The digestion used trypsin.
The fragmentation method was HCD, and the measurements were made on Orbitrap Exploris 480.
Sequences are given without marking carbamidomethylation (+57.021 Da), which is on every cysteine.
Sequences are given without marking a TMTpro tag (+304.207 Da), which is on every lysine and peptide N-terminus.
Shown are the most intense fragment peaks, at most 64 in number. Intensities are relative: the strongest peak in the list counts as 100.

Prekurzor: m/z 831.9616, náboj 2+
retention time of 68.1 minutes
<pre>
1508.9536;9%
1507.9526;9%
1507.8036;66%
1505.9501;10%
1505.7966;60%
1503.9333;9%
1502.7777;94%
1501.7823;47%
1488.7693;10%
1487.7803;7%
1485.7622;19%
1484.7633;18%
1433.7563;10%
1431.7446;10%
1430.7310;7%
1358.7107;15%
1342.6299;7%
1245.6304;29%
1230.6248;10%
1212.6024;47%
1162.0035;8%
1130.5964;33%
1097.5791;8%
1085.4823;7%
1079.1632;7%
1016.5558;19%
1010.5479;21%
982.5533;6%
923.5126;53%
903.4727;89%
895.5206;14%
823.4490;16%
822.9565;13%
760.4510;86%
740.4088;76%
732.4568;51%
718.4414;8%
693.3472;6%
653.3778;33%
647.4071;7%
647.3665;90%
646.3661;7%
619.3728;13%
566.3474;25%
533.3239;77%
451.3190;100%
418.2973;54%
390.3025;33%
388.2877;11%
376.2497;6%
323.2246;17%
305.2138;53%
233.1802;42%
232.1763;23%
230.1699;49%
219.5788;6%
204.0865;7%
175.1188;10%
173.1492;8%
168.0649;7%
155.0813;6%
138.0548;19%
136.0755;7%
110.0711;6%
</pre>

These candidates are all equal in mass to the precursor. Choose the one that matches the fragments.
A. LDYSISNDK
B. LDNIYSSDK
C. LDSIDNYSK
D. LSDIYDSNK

Which one? B, LDNIYSSDK.

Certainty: 0.99
Fragment matches:
136.0755: immonium Y
305.2138: whole tag
390.3025: a1
418.2973: b1
451.3190: y1
533.3239: b2
566.3474: y2
619.3728: a3
647.3665: b3
653.3778: y3
732.4568: a4
740.4088: y4
760.4510: b4
822.9565: p-H2O++
823.4490: p-NH3++
895.5206: a5
903.4727: y5
923.5126: b5
982.5533: a6
1010.5479: b6
1016.5558: y6
1097.5791: b7
1130.5964: y7
1212.6024: b8
1245.6304: y8